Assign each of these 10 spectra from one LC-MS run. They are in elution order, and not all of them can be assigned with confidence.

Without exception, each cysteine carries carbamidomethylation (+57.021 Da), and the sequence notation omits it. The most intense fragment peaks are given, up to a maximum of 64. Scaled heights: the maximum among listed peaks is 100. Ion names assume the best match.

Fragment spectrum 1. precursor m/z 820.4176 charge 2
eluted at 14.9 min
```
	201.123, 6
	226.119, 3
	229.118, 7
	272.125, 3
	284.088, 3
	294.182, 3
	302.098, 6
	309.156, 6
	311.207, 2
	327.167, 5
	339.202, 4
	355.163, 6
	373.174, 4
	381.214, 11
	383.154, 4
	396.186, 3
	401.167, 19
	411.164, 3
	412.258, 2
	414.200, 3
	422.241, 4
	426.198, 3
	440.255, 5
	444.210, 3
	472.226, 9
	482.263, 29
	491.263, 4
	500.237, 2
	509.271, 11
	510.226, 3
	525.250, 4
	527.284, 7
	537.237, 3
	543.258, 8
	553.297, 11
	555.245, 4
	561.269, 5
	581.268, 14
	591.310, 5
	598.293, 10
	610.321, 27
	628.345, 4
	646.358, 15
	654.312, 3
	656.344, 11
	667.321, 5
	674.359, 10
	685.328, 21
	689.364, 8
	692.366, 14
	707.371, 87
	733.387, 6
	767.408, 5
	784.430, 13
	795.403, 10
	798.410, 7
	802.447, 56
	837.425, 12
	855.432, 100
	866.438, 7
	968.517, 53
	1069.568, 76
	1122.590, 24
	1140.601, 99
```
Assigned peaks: no assignments
Rank 1: not identified

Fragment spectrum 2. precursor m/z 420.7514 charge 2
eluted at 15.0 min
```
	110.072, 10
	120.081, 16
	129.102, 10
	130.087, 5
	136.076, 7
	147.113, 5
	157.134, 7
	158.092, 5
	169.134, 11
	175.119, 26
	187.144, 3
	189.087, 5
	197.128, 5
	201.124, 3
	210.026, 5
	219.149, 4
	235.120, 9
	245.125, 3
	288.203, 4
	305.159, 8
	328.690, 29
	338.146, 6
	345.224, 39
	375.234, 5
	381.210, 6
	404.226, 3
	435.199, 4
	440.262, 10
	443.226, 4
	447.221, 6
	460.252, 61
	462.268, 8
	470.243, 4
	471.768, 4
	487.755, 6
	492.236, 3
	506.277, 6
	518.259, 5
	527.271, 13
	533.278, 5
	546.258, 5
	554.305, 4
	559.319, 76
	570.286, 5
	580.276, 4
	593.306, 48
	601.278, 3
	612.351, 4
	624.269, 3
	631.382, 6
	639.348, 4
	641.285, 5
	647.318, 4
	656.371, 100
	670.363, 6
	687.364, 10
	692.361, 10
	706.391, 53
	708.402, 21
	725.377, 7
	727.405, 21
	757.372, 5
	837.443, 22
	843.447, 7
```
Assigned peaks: no assignments
Rank 1: no reliable match

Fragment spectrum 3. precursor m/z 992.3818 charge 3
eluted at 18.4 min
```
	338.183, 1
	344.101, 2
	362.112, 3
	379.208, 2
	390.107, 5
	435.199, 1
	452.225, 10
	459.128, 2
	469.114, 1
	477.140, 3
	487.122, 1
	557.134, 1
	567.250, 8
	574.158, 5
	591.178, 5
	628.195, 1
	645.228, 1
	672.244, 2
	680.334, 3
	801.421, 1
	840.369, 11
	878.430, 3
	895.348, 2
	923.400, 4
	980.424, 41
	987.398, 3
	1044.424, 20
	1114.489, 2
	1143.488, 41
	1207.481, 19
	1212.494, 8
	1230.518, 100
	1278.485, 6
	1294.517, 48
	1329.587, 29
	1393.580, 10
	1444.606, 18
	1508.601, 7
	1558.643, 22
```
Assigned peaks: no assignments
Rank 1: no peptide assigned
Seems to contain ions of: NSCNDVSYGM[+15.9949]CIDNYR, 2+, precursor 992.38. Ions: 338.18 [y2] | 362.11 [b3] | 452.23 [y3] | 567.25 [y4] | 591.18 [b5] | 680.33 [y5] | 840.37 [y6] | 987.40 [y7] | 1044.42 [y8] | 1207.48 [y9] | 1294.52 [y10] | 1393.58 [y11]

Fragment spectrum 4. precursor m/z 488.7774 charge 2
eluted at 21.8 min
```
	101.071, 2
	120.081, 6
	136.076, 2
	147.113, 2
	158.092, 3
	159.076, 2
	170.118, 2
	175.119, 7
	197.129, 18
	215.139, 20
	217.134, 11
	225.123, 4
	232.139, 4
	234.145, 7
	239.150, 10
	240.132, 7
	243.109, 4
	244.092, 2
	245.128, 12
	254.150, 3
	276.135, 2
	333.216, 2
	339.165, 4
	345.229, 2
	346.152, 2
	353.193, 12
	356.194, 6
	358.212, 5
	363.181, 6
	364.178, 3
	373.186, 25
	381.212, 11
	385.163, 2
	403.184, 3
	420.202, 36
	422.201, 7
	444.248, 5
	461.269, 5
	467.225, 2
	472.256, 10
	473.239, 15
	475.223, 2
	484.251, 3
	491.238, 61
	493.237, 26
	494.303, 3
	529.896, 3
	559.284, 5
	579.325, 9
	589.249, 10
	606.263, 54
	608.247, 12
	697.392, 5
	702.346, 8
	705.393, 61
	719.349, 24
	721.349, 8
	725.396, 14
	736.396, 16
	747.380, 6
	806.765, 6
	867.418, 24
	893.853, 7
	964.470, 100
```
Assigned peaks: 147.11 [y1] | 234.15 [y2] | 333.22 [y3] | 461.27 [y4] | 705.39 [y6] | 159.08 [b2] | 444.25 [y4-NH3] | 254.15 [b3-H2O] | 725.40 [b7-H2O] | 101.07 [imm(Q)] | 120.08 [imm(F)]
Rank 1: ASIPFQVSK, probability 85%
Probably co-isolated: EIQKPFLDAGMGR, 3+, precursor 487.92. Ions: 175.12 [y1] | 232.14 [y2] | 363.18 [y3] | 420.20 [y4] | 491.24 [y5] | 606.26 [y6] | 719.35 [y7]

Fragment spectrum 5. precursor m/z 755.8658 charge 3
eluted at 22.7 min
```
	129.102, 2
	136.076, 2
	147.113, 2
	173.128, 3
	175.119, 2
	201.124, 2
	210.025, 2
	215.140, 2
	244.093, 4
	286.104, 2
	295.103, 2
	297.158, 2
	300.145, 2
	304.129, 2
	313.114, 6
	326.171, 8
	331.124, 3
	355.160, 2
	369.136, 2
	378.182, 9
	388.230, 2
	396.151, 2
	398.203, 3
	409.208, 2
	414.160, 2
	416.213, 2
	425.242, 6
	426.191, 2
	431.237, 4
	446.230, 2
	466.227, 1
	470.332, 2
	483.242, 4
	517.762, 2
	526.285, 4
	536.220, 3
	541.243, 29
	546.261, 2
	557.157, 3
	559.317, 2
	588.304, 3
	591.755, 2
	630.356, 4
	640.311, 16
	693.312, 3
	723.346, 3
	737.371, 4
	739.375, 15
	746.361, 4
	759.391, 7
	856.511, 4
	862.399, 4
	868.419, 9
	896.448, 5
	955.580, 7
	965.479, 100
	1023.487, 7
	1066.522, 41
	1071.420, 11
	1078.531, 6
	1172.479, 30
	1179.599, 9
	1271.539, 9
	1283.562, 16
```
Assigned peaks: no assignments
Rank 1: no peptide assigned

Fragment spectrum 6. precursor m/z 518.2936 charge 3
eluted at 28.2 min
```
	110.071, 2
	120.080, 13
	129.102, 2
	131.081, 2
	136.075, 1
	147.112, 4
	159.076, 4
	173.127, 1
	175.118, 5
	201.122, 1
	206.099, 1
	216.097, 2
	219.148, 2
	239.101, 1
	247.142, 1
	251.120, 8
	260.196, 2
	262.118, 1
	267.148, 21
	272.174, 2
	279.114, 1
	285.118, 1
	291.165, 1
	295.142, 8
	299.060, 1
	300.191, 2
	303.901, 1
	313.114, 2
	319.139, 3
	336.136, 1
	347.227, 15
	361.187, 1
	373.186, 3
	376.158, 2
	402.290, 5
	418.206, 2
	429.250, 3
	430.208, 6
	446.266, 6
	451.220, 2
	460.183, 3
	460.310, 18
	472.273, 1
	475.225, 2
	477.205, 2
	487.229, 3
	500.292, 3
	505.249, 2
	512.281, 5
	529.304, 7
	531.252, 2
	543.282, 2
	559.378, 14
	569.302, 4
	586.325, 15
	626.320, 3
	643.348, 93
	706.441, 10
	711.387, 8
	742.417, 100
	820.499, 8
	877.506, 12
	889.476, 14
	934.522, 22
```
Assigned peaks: no assignments
Rank 1: unknown

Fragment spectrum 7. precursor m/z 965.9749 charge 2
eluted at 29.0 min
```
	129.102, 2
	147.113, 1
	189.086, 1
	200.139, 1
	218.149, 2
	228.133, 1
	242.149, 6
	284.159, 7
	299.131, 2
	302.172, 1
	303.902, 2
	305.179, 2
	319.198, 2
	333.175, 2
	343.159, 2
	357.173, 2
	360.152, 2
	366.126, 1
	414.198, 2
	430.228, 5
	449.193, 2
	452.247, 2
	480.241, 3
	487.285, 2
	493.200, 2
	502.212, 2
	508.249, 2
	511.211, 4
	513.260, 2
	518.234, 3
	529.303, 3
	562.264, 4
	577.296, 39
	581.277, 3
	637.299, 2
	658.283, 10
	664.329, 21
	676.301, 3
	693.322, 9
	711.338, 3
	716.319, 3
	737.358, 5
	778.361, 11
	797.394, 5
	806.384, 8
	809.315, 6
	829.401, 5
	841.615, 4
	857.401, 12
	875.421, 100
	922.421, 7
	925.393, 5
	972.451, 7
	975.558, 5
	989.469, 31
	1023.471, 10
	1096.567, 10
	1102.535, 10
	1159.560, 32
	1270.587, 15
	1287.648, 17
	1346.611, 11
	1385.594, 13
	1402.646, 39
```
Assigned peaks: no assignments
Rank 1: no confident match

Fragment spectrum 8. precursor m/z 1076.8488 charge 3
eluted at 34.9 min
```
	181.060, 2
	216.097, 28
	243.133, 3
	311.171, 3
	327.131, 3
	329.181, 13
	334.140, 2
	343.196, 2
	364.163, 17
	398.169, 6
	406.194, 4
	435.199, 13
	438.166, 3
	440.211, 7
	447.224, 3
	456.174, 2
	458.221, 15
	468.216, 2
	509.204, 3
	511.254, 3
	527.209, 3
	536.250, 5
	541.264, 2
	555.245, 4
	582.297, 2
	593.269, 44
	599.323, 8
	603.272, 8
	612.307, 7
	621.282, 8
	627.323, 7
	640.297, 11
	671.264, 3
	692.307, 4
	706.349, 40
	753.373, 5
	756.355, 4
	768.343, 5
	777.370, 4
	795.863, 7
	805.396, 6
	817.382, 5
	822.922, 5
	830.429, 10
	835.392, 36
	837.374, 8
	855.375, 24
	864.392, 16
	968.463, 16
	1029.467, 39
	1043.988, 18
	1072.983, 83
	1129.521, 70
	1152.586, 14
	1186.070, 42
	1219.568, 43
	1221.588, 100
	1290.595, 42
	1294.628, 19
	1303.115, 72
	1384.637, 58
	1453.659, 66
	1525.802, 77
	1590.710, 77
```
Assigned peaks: no assignments
Rank 1: unassigned

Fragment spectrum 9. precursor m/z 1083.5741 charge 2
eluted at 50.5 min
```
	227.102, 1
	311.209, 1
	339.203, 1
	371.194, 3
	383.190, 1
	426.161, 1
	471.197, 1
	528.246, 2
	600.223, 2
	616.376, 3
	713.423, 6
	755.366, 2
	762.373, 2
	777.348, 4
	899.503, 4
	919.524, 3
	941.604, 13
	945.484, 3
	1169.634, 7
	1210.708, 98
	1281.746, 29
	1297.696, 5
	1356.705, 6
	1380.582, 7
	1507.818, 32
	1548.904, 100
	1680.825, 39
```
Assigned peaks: 616.38 [y5] | 941.60 [y8] | 1210.71 [y11] | 1281.75 [y12] | 1548.90 [y15] | 600.22 [b7-H2O] | 227.10 [internal EP] | 339.20 [internal PGLA] | 383.19 [internal PGDL]
Rank 1: GEAGSSEPGLAPGDLVLTINIR, probability 60%

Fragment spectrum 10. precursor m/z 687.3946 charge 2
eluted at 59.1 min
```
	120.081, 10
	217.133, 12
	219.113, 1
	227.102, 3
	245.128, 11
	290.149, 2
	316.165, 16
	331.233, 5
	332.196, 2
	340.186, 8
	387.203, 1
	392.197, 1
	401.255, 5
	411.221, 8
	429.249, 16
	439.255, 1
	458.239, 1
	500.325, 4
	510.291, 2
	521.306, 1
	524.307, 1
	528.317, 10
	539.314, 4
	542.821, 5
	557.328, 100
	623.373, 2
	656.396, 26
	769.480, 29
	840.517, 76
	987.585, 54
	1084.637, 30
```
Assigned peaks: no assignments
Rank 1: unidentified

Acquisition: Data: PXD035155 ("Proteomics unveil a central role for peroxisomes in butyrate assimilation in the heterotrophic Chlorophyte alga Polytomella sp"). Sample species: Polytomella sp. SAG 198.80. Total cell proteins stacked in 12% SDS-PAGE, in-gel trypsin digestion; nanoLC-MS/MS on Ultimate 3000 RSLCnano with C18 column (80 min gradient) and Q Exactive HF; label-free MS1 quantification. Conditions of this sample: strain: SAG 198.80; material: cells; medium: HBP medium with butyrate (1 gC/L); time: exponential growth phase. Proteolytic enzyme: trypsin. The instrument used was Q Exactive HF.